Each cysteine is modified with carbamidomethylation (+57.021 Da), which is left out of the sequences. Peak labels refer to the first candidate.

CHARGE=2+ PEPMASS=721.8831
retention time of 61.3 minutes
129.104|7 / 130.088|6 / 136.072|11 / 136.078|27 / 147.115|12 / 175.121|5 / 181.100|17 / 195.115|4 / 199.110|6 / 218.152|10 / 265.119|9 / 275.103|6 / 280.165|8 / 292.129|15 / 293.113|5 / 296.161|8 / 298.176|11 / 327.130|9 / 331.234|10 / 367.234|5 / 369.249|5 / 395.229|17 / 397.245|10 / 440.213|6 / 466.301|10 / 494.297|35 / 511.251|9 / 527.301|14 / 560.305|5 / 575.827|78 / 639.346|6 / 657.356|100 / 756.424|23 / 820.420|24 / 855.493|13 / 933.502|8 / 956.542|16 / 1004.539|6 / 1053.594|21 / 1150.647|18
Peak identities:
- y1-NH3, 130.088
- immonium Y, 136.078
- y1, 147.115
- y2, 218.152
- b2-NH3, 275.103
- int(PTV-H2O), 280.165
- b2, 292.129
- int(PPT), 296.161
- int(PTV), 298.176
- int(PGGD), 327.130
- y3, 331.234
- int(PPTV), 395.229
- int(PTVV), 397.245
- int(PGGDL), 440.213
- int(PPTVV), 494.297
- int(PGGDLA), 511.251
- y11++, 527.301
- y6, 560.305
- y12++, 575.827
- y7-H2O, 639.346
- y7, 657.356
- y8, 756.424
- y9, 855.493
- y10, 956.542
- y11, 1053.594
- y12, 1150.647
Call: YQPPTVVPGGDLAK as its M+1 isotope [medium, 65%]; or YQ(+0.98)PPTVVPGGDLAK [very low, 20%]
Either deamidation, or the instrument picked a heavier isotope.
Neutral mass: 1441.752 Da (M+1 peak)

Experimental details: The biological source of the sample is Homo sapiens. The sample: clinical group: histologically normal; time: fetal; material: brain; extract: basic reversed-phase peptide fractionation; method: basic reversed-phase fractionation, LTQ Orbitrap Elite; fraction: 06. Ions fragmented via HCD.